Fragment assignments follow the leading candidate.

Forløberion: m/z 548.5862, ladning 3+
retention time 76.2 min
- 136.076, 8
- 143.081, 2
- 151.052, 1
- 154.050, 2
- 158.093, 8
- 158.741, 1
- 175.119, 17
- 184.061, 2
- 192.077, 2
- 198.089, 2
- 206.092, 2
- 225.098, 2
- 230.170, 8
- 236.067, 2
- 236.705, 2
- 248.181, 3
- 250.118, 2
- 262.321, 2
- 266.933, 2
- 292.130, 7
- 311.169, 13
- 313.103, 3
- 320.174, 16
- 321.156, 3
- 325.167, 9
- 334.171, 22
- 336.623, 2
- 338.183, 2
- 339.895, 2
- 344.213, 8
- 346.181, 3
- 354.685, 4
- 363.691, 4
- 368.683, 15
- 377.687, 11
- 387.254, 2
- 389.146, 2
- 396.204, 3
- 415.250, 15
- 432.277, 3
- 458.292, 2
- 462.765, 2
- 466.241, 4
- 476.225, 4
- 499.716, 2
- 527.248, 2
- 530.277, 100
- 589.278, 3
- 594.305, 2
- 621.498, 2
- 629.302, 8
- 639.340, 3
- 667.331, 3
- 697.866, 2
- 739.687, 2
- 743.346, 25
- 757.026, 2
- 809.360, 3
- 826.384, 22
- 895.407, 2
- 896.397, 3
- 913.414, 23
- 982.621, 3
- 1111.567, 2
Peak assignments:
175.119,y1
338.183,y2
466.241,y3
629.302,y4
743.346,y5
344.213,b1
415.250,b2
530.277,b3
667.331,b4
334.171,b4++
377.687,b5++
158.093,y1-NH3
320.174,y2-H2O
321.156,y2-NH3
826.384,y6-CH4SO
913.414,y7-CH4SO
325.167,b4-H2O++
368.683,b5-H2O++
499.716,b7-NH3++
387.254,a2
639.340,a4
225.098,HS internal
292.130,YQ internal
136.076,imm. Y
230.170,intact tag
Rank 1: [TMT6plex]-NADHSM[Oxidation]NYQYR - secure
PTMs: a TMT 6/10/11-plex tag on the N-terminus and oxidation on M6
Calculated mass: 1642.7361 Da
Intensity explained: 77%
Backbone bonds with an ion: 10 of 10
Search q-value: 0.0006
Measured neutral mass: 1642.737 Da
Order taken from the database: none

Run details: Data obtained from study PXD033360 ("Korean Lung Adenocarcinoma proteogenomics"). organism=Homo sapiens. Sample conditions: material: lung tissue; clinical group: never-smoker lung adenocarcinoma without EGFR or ALK alteration; extract: tryptic peptides, high-pH reversed-phase fraction, global proteome; fraction: 15. Peptides were generated by digestion with trypsin. Fragmentation by HCD; spectra measured on Q Exactive.